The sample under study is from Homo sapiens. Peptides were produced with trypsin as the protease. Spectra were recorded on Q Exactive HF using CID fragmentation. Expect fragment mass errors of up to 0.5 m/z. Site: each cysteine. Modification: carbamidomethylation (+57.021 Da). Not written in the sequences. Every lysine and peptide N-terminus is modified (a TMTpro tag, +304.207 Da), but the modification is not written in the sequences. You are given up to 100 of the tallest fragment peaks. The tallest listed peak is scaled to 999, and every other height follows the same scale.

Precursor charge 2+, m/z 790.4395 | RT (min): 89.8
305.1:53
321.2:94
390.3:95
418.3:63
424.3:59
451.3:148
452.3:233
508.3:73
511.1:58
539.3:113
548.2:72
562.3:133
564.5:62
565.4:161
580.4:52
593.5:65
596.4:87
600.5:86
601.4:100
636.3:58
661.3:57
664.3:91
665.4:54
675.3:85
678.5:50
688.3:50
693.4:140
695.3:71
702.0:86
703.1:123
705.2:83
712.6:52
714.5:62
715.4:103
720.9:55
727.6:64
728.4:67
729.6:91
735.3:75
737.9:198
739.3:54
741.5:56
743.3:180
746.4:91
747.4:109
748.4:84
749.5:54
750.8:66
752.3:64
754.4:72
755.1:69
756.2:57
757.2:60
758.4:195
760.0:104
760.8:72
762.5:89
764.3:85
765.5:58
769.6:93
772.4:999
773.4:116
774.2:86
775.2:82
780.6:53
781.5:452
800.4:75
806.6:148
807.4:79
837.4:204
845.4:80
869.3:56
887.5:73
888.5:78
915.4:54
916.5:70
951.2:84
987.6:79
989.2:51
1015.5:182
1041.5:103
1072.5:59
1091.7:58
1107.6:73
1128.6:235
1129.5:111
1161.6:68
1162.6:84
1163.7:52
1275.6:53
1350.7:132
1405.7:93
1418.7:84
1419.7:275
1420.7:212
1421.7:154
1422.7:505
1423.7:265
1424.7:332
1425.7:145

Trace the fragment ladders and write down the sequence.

The precursor's neutral mass is 1578.864 Da, given m/z 790.4395 and charge 2+.

Here is the y series, read from the C-terminus and starting from water plus a proton (19.018):
y1 451.3: +432.3 = K(+304.21)
y2 508.3: +57.0 = G
y3 565.4: +57.1 = G
y4 636.3: +70.9 = A
y5 693.4: +57.1 = G
y7 837.4: +144.0 = a gap that could be G + S
y9 1041.5: +204.1 = a gap that could be F + G, or G + M(+15.99)
y10 1128.6: +87.1 = S
The gap from the last y ion to the whole peptide (MH+) is 451.3, which corresponds to F with the terminal +304.21

b ladder (N-terminus first), start = proton (1.007):
b1 452.3: +451.3 = F with the terminal +304.21
b2 539.3: +87.0 = S
b3 596.4: +57.1 = G
b4 743.3: +146.9 = F
b5 800.4: +57.1 = G
b6 887.5: +87.1 = S
b? 1015.5: +128.0 = a gap that could be Q, or A + G
b? 1072.5: +57.0 = G
Last b ion to MH+ minus water: 489.4 = a gap that could be G + K(+304.21)

Peptide: FSGFGSGAGGK | calculated mass: 1578.865 Da.

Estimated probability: 99%
Identified fragments:
| m/z | ion |
|---|---|
| 424.3 | a1+ |
| 451.3 | y1+ |
| 452.3 | b1+ |
| 508.3 | y2+ |
| 539.3 | b2+ |
| 548.2 | y3-NH3+ |
| 565.4 | y3+ |
| 596.4 | b3+ |
| 636.3 | y4+ |
| 693.4 | y5+ |
| 715.4 | a4+ |
| 743.3 | b4+ |
| 772.4 | a5+ |
| 781.5 | precursor-H2O++ |
| 800.4 | b5+ |
| 837.4 | y7+ |
| 887.5 | b6+ |
| 916.5 | a7+ |
| 1015.5 | b8+ |
| 1041.5 | y9+ |
| 1072.5 | b9+ |
| 1128.6 | y10+ |